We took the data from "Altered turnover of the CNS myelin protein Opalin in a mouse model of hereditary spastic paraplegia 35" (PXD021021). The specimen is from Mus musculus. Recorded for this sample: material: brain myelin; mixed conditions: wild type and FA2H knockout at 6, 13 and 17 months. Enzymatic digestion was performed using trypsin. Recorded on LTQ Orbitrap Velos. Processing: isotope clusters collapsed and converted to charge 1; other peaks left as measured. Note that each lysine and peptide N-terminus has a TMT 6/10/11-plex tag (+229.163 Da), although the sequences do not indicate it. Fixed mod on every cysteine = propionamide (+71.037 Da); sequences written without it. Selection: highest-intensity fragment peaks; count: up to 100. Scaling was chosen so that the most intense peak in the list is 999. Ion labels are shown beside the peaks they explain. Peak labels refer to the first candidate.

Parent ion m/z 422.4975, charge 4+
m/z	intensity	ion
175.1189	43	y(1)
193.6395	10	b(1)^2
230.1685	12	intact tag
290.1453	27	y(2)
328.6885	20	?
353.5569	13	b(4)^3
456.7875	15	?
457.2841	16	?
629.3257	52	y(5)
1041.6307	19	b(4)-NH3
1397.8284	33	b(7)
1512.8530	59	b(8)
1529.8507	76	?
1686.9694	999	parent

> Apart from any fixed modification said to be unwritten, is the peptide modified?
No, nothing to report.

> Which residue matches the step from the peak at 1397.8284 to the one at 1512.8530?
That is a gap of 115.0246, so it matches aspartate (D) (residue mass 115.0269).

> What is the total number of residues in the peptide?
9 amino acid residues.

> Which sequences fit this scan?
{"REWKPLEDR": 0.99}